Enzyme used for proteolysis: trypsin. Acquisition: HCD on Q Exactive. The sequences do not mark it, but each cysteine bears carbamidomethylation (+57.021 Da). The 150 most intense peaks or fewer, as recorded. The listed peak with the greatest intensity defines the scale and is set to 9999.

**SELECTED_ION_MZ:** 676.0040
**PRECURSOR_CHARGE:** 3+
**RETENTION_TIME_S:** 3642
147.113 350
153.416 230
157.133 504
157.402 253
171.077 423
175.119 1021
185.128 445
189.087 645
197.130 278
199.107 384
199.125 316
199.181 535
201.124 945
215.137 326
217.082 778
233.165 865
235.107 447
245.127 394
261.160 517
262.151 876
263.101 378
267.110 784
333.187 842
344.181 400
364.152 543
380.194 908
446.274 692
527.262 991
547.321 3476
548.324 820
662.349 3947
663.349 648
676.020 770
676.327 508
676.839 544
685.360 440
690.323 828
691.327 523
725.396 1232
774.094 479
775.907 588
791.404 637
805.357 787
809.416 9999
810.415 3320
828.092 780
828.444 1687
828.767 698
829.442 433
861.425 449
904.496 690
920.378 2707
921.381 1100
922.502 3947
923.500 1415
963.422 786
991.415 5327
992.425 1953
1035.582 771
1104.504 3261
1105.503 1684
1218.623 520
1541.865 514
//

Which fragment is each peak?
175.12 = y1 | 262.15 = y2 | 333.19 = y3 | 446.27 = y4 | 547.32 = y5 | 662.35 = y6 | 809.42 = y7 | 922.50 = y8 | 1035.58 = y9 | 267.11 = b2 | 380.19 = b3 | 527.26 = b4 | 690.32 = b5 | 805.36 = b6 | 920.38 = b7 | 991.42 = b8 | 1104.50 = b9 | 245.13 = y2-NH3 | 791.40 = y7-H2O | 904.50 = y8-H2O | 963.42 = a8 | 157.13 = AL-CO internal | 185.13 = AL internal | 189.09 = DT-CO internal | 197.13 = TL-H2O internal | 215.14 = TL internal | 217.08 = DT internal | 233.17 = LF-CO internal | 235.11 = FD-CO internal | 261.16 = LF internal | 263.10 = FD internal | 364.15 = FDT internal | 548.32 = y5 isotope | 663.35 = y6 isotope | 691.33 = b5 isotope | 810.42 = y7 isotope | 921.38 = b7 isotope | 923.50 = y8 isotope | 992.43 = b8 isotope | 1105.50 = b9 isotope

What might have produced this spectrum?
HELFYDDALIFDTLASR [99%]